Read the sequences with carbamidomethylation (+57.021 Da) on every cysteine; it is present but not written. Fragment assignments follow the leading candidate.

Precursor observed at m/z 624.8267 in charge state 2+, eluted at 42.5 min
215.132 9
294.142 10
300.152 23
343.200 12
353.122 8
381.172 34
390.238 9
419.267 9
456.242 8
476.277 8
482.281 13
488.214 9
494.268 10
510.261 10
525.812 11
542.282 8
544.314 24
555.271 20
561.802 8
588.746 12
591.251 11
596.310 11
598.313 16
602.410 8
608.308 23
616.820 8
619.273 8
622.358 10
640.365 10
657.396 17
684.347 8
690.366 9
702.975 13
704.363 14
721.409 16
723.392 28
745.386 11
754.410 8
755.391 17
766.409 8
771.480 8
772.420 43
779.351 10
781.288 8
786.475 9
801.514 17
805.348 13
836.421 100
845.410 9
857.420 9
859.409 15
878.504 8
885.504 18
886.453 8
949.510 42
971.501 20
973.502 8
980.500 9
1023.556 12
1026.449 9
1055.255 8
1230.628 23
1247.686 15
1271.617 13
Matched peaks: 836.42 = y7, 772.42 = y7-CH4SO, 949.51 = y8, 544.31 = y5-CH4SO, 608.31 = y5, 300.15 = b3, 885.50 = y8-CH4SO, 755.39 = b7, 657.40 = y6-CH4SO, 704.36 = y6-NH3, 510.26 = b5-H2O, 494.27 = y4
Ranking:
1) EGLLDLNLSM[+15.9949]K | good, 90%
PTMs: oxidation on M10 | Molecular formula: C53H93N13O19S | Calculated mass: 1247.6431 Da | Share of listed intensity explained: 36% | Cleavages seen: 4 of 10 | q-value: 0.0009 | Taxon: Flavobacterium johnsoniae | Measured neutral mass: 1247.639 Da | Order not fixed by the main ion series: E1-L3, D5-L6, L8-K11

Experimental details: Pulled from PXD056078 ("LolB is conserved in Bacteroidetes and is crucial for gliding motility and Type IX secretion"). The sample originates from Flavobacterium johnsoniae. The sample was digested using trypsin. Instrument: timsTOF Pro.